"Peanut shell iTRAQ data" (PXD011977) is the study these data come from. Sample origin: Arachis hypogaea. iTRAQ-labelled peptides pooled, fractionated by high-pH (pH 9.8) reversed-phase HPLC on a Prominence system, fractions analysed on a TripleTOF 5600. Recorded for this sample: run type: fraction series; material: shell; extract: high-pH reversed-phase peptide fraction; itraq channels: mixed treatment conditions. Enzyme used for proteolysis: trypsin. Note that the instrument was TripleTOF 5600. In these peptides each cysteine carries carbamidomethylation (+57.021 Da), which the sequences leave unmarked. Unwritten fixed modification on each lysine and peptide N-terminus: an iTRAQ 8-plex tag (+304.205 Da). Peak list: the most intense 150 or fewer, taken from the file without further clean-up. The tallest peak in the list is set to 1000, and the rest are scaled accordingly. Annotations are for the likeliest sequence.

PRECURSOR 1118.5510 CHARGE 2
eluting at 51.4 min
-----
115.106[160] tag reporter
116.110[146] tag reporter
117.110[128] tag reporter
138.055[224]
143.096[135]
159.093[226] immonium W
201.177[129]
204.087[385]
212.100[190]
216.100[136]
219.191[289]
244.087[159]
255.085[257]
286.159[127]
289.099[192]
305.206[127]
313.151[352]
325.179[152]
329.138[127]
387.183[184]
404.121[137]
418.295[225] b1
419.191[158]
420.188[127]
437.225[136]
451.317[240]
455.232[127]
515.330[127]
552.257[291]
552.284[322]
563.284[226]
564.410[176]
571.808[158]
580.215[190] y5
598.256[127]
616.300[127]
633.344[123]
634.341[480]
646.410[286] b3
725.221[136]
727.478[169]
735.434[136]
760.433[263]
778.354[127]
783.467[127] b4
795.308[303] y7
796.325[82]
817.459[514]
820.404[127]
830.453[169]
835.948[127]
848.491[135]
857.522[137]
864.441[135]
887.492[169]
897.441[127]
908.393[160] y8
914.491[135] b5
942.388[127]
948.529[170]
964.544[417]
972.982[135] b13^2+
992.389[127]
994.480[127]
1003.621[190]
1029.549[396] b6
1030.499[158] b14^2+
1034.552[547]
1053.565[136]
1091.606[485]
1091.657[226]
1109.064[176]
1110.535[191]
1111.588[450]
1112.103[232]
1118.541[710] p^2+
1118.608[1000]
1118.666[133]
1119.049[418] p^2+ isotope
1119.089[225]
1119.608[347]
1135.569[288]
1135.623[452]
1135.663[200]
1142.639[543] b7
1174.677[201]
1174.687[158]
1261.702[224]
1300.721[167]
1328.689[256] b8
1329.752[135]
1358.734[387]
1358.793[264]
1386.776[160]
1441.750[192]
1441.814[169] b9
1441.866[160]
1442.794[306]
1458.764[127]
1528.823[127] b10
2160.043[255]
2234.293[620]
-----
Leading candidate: IVEHMDLWLSQCQDTG (0.99)
Modified residues: only the fixed ones
Chemical formula: C89[13C]7H150N25[15N]O31S2
Matched intensity: 21%
Backbone bonds with an ion: 12 of 15
Neutral mass: 2235.087 Da
Order taken from the database: V2-E3, C12-Q13, T15-G16